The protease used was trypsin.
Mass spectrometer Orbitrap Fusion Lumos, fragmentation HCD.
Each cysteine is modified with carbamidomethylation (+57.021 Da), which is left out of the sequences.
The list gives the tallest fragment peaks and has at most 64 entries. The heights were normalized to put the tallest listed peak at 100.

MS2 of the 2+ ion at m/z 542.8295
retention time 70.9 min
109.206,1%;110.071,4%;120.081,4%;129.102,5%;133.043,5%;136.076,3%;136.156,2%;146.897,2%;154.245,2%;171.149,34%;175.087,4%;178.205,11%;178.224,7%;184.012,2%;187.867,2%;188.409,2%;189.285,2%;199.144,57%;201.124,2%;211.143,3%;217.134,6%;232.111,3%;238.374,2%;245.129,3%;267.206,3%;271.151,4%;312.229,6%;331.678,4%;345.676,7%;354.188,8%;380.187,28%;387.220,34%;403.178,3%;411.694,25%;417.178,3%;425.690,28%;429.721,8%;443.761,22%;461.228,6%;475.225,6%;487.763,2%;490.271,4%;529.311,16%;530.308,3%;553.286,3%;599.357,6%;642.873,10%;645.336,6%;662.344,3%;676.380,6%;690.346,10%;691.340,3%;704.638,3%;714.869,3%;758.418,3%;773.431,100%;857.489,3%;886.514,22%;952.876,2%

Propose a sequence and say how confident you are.
VVLPFPREK - firm

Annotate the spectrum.
120.081 [immonium F], 129.102 [y1-H2O], 171.149 [a2], 199.144 [b2], 211.143 [internal LP], 217.134 [internal PF-CO], 245.129 [internal PF], 312.229 [b3], 387.220 [y6²⁺], 443.761 [y7²⁺], 529.311 [y4], 676.380 [y5], 773.431 [y6], 886.514 [y7]

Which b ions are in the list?
b2 and b3.